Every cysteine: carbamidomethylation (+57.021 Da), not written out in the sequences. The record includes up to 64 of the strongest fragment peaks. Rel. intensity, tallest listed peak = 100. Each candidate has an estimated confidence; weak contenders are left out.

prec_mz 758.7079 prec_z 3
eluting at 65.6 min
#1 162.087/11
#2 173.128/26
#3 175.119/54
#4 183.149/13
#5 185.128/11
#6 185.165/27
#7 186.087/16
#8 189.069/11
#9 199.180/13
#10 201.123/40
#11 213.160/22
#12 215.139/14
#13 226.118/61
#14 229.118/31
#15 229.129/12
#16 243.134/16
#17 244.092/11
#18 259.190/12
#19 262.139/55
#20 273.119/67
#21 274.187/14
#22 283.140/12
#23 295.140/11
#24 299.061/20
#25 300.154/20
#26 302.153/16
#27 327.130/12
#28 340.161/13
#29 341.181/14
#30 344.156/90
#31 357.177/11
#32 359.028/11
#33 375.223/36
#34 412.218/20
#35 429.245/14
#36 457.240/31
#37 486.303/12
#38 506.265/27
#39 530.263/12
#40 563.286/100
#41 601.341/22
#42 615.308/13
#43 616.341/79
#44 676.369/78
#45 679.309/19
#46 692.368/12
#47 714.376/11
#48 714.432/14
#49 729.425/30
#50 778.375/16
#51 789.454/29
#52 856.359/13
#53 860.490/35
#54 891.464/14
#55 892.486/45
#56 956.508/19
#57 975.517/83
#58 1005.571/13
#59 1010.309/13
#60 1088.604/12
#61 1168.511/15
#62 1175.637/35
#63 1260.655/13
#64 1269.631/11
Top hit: SGQAIDGMGGPQSIDAILGMLDK
Posterior probability: 99%
Next best: none close
Formula: C95H160N26O34S2; Monoisotopic mass: 2273.1032 Da; Precursor mass error: -0.6 ppm; From protein: Thioredoxin (VSAL_I0804, B6EHI9); Protein positions: 86-108; Residues the ladder does not order: S1-Q3, D6-Q12, D22-K23
Peak identities: [(173.128, "SI-CO internal"), (185.128, "AI internal"), (186.087, "GQ internal"), (189.069, "GM internal"), (201.123, "SI internal"), (226.118, "PQ internal"), (229.118, "ID internal"), (262.139, "y2"), (273.119, "b3"), (283.140, "GPQ internal"), (300.154, "AID internal"), (302.153, "LGM internal"), (327.130, "b4-NH3"), (340.161, "GGPQ internal"), (344.156, "b4"), (357.177, "AIDG internal"), (375.223, "y3"), (429.245, "a5"), (457.240, "b5"), (506.265, "y4"), (563.286, "y5"), (676.369, "y6"), (692.368, "y13-NH3^2"), (789.454, "y7"), (856.359, "b10-H2O"), (860.490, "y8"), (975.517, "y9"), (1088.604, "y10"), (1168.511, "b13-H2O"), (1175.637, "y11")]

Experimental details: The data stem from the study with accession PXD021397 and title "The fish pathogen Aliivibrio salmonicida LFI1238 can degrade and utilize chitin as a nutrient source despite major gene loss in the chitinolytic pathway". Organism: Aliivibrio salmonicida LFI1238. Conditions of this sample: strain: LFI1238; medium: minimal medium with 1% beta-chitin as sole carbon source; time: mid-exponential phase. Proteins were subjected to digestion with trypsin. Instrument used: Q Exactive. Fragmentation used: HCD.